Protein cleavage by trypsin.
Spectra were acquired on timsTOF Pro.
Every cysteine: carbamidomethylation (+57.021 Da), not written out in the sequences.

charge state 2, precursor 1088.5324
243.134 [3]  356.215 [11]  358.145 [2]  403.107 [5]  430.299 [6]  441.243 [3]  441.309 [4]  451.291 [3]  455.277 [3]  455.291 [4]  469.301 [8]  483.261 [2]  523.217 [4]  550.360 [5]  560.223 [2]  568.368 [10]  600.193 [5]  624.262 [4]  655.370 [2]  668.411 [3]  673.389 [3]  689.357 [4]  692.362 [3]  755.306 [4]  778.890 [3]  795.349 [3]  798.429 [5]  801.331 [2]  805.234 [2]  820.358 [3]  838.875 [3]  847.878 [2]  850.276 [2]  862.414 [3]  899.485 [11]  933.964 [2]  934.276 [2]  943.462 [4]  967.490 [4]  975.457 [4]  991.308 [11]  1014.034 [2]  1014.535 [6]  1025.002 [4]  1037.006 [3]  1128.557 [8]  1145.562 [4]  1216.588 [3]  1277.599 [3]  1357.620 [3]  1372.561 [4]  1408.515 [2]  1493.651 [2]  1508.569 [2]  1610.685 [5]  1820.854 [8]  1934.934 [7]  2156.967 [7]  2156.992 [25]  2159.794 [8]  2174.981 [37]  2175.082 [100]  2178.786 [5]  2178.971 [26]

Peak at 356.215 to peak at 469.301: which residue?
A difference of 113.086 is observed; it matches leucine or isoleucine (L/I), residue mass 113.084.

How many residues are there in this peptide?
20 residues in total.

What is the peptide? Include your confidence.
{"EIILVDDYSDNPEDGALLGK": "99%"}

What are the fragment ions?
b2 (243.134), b3 (356.215), y4 (430.299), a4 (441.309), b4-H2O (451.291), b4 (469.301), b5-H2O (550.360), b5 (568.368), y7-H2O (655.370), y7 (673.389), b7 (798.429), y9 (899.485), b8-H2O (943.462), y18++ (967.490), y11 (1128.557), b11 (1277.599), b12-NH3 (1357.620), y14 (1493.651), y17 (1820.854)

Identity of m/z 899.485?
Peak at m/z 899.485, assigned y9: the last 9 residues (PEDGALLGK), charge 1+.

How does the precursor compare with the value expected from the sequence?
Theory gives m/z 1088.5364; the error is then -3.7 ppm.

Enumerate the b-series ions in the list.
b2, b3, b4, b5, b7 and b11.